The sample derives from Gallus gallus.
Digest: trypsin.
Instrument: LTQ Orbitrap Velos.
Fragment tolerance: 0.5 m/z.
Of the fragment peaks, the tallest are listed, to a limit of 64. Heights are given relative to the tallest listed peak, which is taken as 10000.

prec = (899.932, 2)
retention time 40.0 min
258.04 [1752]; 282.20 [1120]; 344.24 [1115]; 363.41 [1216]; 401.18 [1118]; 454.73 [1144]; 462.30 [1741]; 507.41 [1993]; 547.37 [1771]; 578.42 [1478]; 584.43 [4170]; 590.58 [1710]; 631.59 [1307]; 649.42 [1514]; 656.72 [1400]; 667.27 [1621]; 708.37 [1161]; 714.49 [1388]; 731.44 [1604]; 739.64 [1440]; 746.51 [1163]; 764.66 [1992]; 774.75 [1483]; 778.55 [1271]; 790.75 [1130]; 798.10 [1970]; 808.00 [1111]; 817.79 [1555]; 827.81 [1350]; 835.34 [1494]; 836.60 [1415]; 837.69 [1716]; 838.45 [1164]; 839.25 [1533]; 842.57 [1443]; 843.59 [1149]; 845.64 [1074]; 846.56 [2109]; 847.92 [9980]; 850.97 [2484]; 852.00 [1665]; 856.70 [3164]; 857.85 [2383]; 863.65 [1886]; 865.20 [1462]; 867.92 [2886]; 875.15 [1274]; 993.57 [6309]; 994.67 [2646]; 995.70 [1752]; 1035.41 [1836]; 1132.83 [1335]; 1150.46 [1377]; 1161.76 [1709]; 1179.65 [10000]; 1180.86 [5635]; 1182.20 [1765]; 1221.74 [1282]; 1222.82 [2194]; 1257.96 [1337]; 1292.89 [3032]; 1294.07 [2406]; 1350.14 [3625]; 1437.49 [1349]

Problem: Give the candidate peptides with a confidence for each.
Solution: FGSSAGLWTKDAAGSSEK (0.99)

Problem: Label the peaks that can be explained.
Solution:
mz,ion
363.41,y3
578.42,y6
649.42,y7
764.66,y8
993.57,y10
1179.65,y11
590.58,y11 2+
1292.89,y12
798.10,y16 2+
1221.74,b12
631.59,y7-H2O
746.51,y8-H2O
1161.76,y11-H2O
1132.83,b11-H2O
778.55,a8
507.41,y5 or b6
1350.14,y13 or b14
994.67,y10 13C
1294.07,y12 13C

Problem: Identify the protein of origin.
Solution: Olfactomedin-like protein 3 (OLFML3, Q25C36), residues 149 to 166.

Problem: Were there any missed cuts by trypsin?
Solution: The number of missed sites is 1: after K10.

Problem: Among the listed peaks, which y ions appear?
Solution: y3, y6, y7, y8, y10, y11, y12 and y16.

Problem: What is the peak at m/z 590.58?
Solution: Assignment for m/z 590.58: y11 2+, i.e. the last 11 residues (WTKDAAGSSEK), charge 2+.